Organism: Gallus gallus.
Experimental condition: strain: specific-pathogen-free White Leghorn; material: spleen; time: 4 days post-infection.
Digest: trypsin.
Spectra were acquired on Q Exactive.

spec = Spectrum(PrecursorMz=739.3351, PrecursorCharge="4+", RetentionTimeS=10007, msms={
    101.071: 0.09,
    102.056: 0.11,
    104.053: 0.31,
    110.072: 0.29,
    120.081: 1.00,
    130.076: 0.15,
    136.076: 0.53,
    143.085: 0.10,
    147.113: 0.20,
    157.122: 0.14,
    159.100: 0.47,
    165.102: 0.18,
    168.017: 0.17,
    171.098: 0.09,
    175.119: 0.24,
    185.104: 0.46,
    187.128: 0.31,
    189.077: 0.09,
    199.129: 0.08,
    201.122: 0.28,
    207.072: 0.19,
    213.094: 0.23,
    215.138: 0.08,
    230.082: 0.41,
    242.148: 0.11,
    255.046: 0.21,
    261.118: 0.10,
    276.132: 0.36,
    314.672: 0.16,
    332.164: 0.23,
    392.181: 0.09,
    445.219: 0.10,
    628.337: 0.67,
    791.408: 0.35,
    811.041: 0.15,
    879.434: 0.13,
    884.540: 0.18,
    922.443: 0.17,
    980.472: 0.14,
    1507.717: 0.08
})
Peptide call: DNFQETMEAMHIMGFSHDEILSMLK, weak
Fragment annotation: 147.113 = y1, 1507.717 = y13, 879.434 = y15^2+, 980.472 = y17^2+, 332.164 = internal LSM, 101.071 = immonium Q, 102.056 = immonium E, 104.053 = immonium M, 110.072 = immonium H, 120.081 = immonium F